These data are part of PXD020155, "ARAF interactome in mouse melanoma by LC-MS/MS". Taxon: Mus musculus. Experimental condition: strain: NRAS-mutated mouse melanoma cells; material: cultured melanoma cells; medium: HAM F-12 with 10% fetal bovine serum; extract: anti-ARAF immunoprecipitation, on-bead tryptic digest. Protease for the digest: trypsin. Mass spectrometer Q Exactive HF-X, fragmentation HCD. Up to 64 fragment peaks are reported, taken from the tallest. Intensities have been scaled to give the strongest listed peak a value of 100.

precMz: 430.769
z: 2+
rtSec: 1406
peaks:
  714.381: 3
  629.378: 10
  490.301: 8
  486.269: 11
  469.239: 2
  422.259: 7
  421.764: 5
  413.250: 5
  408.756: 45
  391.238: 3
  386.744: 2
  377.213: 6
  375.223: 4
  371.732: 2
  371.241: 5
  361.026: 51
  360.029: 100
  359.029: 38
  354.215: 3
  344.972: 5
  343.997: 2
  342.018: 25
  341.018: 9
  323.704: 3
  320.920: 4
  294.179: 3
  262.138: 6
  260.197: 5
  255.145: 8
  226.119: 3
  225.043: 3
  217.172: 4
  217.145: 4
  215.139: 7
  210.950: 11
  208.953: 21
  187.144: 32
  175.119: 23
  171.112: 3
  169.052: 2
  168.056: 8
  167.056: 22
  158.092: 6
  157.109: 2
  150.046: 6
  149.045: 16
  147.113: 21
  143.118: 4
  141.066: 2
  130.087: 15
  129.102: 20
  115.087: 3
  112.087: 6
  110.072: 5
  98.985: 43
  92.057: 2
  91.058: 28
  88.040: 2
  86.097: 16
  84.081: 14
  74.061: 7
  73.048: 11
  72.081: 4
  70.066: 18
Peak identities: 175.12 y1 +R; 377.21 y3 +TT; 490.30 y4 +I; 323.70 y5++ +R; 215.14 b2 +TL; 371.24 b3 +R; 157.11 y1-H2O; 158.09 y1-NH3; 629.38 y5-NH3; 371.73 y6-NH3++; 354.22 b3-NH3; 74.06 a1; 187.14 a2; 421.76 p-H2O++; 422.26 p-NH3++; 86.10 Imm-L/I; 112.09 Imm-R-NH3
ID: TLRITTR - 98%
Mods: none
Calculated monoisotopic mass: 859.5240 Da
Intensity explained: 19%
Cleavages seen: 4 of 6
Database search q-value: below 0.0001
Observed mass: 859.523 Da
Stretches of unproven order: T1-L2